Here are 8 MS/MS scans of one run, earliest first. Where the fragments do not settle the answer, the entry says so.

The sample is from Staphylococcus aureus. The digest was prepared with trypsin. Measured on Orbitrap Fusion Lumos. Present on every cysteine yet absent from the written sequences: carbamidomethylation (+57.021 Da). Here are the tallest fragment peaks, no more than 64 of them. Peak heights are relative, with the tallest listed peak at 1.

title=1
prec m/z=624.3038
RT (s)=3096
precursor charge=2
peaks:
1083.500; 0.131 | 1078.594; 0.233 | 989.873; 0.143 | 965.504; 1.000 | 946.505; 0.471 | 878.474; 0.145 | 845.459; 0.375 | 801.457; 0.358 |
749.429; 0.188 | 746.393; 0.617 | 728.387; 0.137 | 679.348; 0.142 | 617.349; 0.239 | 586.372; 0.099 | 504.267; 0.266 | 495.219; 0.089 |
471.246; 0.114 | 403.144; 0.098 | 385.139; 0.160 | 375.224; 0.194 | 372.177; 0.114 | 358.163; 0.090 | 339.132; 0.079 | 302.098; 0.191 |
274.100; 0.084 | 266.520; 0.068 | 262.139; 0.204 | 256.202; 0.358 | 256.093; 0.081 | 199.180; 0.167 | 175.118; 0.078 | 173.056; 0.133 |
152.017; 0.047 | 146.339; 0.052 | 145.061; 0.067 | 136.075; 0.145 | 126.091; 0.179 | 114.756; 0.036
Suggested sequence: N(+0.98)GETVEIEIDK [confident]
Chemical formula: C52H86N12O23
Bond coverage: 8 of 10
From protein: Pyruvate carboxylase (pycA, A0A0H3JRU9)
Order not fixed by the main ion series: N1-G2, D10-K11
Labelled peaks:
y6: 746.39
y8: 946.51
y7: 845.46
y4: 504.27
y5: 617.35
y2: 262.14
y3: 375.22
b3: 302.10
b4-H2O: 385.14
y6-H2O: 728.39
b2: 173.06
internal EIE: 372.18
internal VEIE: 471.25
b4: 403.14
internal EID: 358.16
a3: 274.10
a2: 145.06

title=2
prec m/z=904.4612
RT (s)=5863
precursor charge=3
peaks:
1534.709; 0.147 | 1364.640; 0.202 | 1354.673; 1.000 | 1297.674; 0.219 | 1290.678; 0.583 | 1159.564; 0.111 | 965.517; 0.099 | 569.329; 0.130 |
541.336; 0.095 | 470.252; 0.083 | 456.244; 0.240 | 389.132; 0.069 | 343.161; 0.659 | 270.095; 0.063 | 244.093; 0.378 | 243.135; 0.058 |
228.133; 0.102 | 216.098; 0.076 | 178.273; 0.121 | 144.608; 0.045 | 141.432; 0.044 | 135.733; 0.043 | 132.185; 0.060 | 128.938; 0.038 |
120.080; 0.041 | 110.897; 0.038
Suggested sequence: NEVIIIATGMQGEPVEALSQM(+15.99)AQHK at M+1 [tentative]
Labelled peaks:
y12: 1354.67
b3: 343.16
y12-CH4SO: 1290.68
b2: 244.09
b4: 456.24
b5: 569.33
y9-CH4SO: 965.52
a5: 541.34
a2: 216.10

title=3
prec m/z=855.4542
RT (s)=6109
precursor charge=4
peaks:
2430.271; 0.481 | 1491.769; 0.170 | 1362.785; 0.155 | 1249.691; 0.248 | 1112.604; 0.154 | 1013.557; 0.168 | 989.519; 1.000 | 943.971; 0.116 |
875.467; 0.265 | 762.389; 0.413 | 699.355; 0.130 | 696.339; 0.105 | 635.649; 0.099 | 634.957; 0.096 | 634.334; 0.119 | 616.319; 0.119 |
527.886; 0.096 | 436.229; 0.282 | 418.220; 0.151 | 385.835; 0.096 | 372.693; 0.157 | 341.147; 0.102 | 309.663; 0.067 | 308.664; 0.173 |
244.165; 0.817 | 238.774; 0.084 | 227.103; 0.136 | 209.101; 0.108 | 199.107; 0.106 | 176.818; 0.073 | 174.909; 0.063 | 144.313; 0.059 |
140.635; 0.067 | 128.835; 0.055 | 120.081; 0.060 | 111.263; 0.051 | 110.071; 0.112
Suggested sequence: HQK(+42.01)PTQLNPEGGILETEAAIHVSNVQLLDPK [doubtful]
Labelled peaks:
b8: 989.52
y2: 244.17
y23: 2430.27
b6: 762.39
b3: 436.23
b7: 875.47
y11: 1249.69
b5-H2O++: 308.66
y9: 1013.56
b6-H2O++: 372.69
y12: 1362.79
b3-H2O: 418.22
internal PE: 227.10
b5-H2O: 616.32
b5: 634.33
imm(H): 110.07
internal PT: 199.11
internal NPE: 341.15

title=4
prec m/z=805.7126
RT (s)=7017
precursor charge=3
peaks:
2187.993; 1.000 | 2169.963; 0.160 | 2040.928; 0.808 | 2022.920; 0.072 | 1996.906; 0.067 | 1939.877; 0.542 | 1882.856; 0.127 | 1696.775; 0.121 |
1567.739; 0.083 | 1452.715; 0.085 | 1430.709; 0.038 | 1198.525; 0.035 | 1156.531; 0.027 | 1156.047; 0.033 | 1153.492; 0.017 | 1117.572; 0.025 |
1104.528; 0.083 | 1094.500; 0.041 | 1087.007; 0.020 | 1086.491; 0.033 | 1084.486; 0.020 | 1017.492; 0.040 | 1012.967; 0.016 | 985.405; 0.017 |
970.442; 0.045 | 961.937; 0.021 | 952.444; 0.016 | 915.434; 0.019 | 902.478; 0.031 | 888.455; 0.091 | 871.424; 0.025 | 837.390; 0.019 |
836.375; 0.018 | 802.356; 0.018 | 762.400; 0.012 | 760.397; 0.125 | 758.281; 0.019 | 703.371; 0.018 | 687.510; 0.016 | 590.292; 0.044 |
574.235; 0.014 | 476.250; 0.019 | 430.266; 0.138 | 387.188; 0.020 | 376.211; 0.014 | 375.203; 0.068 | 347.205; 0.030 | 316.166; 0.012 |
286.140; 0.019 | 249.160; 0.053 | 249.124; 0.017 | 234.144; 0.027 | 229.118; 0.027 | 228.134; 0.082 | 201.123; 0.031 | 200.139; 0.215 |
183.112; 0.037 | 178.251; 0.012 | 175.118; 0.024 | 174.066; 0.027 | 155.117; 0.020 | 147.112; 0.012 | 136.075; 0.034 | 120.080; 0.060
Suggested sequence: NLFTGWEDVNLSEQGINEATR plus a sodium ion in place of a proton (+21.982 Da), site not determined [fairly confident]
From protein: 2,3-bisphosphoglycerate-dependent phosphoglycerate mutase (gpmA, P65708)
Labelled peaks:
y19: 2187.99
y18: 2040.93
b17: 1939.88
a2: 200.14
y19-H2O: 2169.96
y16: 1882.86
y7: 760.40
y15: 1696.78
y8: 888.46
y14: 1567.74
y10: 1104.53
b2: 228.13
y18-H2O: 2022.92
b3: 375.20
imm(F): 120.08
y17++: 970.44
y5: 590.29
y19++: 1094.50
y9: 1017.49
y13: 1430.71
internal LS-H2O: 183.11
b10: 1198.53
internal LS: 201.12
y3: 347.21
y8-NH3: 871.42
y1: 175.12
y17-NH3++: 961.94
b9: 1084.49
b4: 476.25
y6: 703.37
b8: 985.41
internal FT: 249.12

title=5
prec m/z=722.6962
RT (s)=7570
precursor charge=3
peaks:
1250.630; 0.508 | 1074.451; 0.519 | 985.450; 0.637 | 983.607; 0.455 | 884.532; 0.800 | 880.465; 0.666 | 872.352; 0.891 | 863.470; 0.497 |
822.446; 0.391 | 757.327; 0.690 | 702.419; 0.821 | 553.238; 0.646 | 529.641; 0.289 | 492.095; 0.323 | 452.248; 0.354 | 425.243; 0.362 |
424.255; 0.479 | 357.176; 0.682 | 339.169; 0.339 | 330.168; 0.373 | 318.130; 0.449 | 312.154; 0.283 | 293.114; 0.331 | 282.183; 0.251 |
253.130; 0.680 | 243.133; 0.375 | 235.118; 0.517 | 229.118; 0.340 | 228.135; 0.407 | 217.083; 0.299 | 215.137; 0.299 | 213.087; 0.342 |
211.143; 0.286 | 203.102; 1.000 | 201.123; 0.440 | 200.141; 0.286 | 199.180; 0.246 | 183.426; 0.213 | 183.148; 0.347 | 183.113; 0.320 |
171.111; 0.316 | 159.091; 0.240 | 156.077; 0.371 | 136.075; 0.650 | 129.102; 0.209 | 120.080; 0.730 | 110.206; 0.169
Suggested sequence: ELNIEPLAVLDGFGSHGVDPS [fairly confident]
Chemical formula: C96H148N24O33
Bond coverage: 6 of 20
From protein: Probable acetyl-CoA acyltransferase (SAV0354, Q99WM3)
Order not fixed by the main ion series: E1-L2, I4-A8, V9-L10, D11-V18, P20-S21
Labelled peaks:
y2: 203.10
imm(F): 120.08
b3: 357.18
b8: 880.47
y11: 1074.45
y3: 318.13
b2: 243.13
b4-H2O: 452.25
b3-H2O: 339.17
a2: 215.14
internal VDP: 312.15

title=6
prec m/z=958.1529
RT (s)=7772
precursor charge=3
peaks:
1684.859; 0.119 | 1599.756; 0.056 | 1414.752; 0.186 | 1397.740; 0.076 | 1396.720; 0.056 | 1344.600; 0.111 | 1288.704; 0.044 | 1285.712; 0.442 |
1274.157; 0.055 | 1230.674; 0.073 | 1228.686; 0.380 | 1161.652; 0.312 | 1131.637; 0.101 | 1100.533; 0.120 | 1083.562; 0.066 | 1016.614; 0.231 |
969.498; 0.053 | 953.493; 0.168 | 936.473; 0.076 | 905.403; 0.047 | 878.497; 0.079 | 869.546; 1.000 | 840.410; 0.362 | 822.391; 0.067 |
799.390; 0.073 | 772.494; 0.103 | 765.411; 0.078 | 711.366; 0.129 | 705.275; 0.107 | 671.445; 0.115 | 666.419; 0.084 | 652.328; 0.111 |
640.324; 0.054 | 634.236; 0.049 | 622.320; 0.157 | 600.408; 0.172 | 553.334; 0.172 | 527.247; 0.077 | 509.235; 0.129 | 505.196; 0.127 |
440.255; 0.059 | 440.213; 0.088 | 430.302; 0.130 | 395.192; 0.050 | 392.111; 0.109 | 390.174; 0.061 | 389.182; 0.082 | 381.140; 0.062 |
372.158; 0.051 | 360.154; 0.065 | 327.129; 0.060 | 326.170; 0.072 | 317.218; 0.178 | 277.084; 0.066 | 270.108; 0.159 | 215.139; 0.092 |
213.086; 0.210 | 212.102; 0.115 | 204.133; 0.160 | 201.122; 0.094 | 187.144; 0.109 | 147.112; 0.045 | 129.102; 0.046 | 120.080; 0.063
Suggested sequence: NPDISIAELM(+15.99)EDIEGPDFPTAGLILGK at M+1 [confident]
Chemical formula: C127H203N29O44S
Bond coverage: 23 of 26
Order not fixed by the main ion series: N1-P2, E11-D12, G22-L23
Labelled peaks:
y9: 869.55
y13: 1285.71
y12: 1228.69
b8: 840.41
y10: 1016.61
internal PD: 213.09
y14: 1414.75
y3: 317.22
internal PTAGLI: 553.33
y6: 600.41
b9: 953.49
y2: 204.13
internal GPD: 270.11
b6-H2O: 622.32
y4: 430.30
b7: 711.37
b5-H2O: 509.24
internal LM(+15.99)ED: 505.20
b10: 1100.53
b2: 212.10
y7: 671.45
b12: 1344.60
internal M(+15.99)ED: 392.11
y8: 772.49
y11: 1131.64
internal IS: 201.12
b4: 440.21
b5: 527.25
y14-NH3: 1397.74
b9-NH3: 936.47
internal PDI: 326.17
b8-H2O: 822.39
internal M(+15.99)E: 277.08
internal PDF: 360.15
imm(F): 120.08
b3: 327.13
b6: 640.32
y1-H2O: 129.10
y1: 147.11

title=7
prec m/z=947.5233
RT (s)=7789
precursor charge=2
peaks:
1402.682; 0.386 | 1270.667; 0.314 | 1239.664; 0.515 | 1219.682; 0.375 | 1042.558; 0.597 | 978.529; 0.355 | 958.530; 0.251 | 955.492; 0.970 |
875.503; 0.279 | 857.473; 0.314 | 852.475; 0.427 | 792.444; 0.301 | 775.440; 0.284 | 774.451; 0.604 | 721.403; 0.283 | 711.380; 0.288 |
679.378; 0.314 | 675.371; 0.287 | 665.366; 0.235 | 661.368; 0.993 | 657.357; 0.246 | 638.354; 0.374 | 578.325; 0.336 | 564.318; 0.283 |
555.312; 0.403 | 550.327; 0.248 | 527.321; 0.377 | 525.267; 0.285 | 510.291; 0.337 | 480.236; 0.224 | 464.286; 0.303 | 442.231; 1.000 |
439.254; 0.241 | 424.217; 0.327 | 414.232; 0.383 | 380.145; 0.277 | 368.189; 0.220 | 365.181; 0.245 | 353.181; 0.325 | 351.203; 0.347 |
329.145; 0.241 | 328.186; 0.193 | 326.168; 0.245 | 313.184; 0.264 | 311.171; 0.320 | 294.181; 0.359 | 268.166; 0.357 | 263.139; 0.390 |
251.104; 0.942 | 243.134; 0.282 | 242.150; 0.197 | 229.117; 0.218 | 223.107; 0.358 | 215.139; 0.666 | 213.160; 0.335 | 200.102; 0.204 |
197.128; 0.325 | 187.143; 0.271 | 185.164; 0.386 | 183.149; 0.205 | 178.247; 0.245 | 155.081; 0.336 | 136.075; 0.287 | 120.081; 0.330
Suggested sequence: EIAGAITPVPGGVGPLTITM [fairly confident]
Chemical formula: C85H144N20O26S
Bond coverage: 7 of 19
From protein: Bifunctional protein FolD (folD, Q99V34)
Order not fixed by the main ion series: E1-I2, A3-A5, T7-V9, P10-G14, L16-I18, T19-M20
Labelled peaks:
b5: 442.23
y2: 251.10
a2: 215.14
y11: 1042.56
b9: 852.48
b6: 555.31
a5: 414.23
a6: 527.32
b14: 1219.68
b7-H2O: 638.35
internal PVP: 294.18
internal GPL: 268.17
internal PVPG: 351.20
y5: 578.33
b5-H2O: 424.22
b4-H2O: 353.18
internal VPGG: 311.17
y6: 675.37
b2: 243.13
internal IAGA: 313.18
y6-H2O: 657.36
internal AGA: 200.10
internal IAG: 242.15

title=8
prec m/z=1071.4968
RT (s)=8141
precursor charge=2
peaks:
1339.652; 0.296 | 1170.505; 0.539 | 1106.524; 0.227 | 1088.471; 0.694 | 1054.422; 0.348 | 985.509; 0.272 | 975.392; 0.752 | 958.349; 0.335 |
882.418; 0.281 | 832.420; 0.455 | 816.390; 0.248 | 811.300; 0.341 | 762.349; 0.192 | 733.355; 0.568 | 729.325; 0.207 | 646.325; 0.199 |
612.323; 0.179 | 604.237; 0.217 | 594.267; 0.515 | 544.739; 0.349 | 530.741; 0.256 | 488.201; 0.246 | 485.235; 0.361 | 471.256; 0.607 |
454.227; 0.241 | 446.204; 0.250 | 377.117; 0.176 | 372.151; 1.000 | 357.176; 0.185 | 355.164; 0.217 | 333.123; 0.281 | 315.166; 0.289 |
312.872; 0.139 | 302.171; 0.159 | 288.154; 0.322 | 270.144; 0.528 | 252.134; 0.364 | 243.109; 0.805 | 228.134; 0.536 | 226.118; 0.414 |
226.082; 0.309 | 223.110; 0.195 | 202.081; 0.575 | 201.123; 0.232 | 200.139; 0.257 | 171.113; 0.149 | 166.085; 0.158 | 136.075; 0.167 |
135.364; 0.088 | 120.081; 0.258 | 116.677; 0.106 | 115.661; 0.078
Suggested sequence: NQELNNDM(+15.99)IVSTVMSNLGF [fairly confident]
Chemical formula: C89H144N24O33S2
Bond coverage: 7 of 18
From protein: Phosphoglucosamine mutase (glmM, P65704)
Order not fixed by the main ion series: N1-Q2, N5-M8, V10-L17
Labelled peaks:
b3: 372.15
b2: 243.11
b8: 975.39
b9: 1088.47
b10-NH3: 1170.51
internal VST-H2O: 270.14
b4: 485.24
b8-NH3: 958.35
internal VST: 288.15
b2-NH3: 226.08
internal SNL: 315.17
internal MSN: 333.12
imm(F): 120.08
internal MSNL: 446.20
y2: 223.11
internal ELN: 357.18
y1: 166.09